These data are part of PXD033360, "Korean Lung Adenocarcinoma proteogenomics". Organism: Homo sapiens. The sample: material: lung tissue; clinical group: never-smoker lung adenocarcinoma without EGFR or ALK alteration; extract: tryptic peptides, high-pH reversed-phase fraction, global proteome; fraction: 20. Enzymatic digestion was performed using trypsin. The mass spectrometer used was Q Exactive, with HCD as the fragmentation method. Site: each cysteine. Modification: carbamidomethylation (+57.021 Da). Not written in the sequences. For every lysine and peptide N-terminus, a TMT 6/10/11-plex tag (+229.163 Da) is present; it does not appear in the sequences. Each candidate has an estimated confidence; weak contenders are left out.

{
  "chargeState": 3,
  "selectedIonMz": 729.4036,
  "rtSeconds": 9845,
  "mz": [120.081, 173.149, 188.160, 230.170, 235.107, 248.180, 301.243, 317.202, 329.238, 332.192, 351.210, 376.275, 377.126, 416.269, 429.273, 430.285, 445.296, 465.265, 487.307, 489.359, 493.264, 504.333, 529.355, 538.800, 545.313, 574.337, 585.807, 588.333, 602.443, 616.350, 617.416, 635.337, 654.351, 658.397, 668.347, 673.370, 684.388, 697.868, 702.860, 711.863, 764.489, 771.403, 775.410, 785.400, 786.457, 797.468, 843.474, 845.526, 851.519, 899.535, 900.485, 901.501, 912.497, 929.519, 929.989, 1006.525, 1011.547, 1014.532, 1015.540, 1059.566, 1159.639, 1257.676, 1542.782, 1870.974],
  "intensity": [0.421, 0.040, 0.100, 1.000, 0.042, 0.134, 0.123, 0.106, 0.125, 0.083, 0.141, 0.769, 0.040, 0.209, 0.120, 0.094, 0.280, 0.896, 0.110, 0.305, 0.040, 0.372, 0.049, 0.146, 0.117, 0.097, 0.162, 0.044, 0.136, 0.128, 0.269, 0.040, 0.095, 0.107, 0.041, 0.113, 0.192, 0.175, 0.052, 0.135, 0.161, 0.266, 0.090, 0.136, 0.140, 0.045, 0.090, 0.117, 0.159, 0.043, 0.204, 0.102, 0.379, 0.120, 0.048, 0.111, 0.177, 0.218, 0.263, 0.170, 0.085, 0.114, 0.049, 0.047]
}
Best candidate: VSERLDFVCSFLQK
Match probability: 99%
Formula: C93[13C]8H162N22[15N]2O27S; Mass error: -3.7 ppm; Intensity explained: 61%; Taxon: Homo sapiens; Termini: one end was not made by the enzyme; Order not fixed by the main ion series: L5-D6
Fragment annotation: {"120.081": "immonium F", "230.170": "whole tag", "235.107": "int. SF", "301.243": "a1", "329.238": "b1", "351.210": "b4++", "376.275": "y1", "416.269": "b2", "465.265": "b6++", "487.307": "y2-NH3", "504.333": "y2", "538.800": "b7++", "545.313": "b3", "588.333": "b8++", "617.416": "y3", "668.347": "b9++", "684.388": "b4-NH3", "702.860": "b10-H2O++", "711.863": "b10++", "764.489": "y4", "785.400": "b11++", "797.468": "b5-NH3", "851.519": "y5", "912.497": "b6-NH3", "929.519": "b6", "1011.547": "y6", "1059.566": "b7-NH3", "1257.676": "y8"}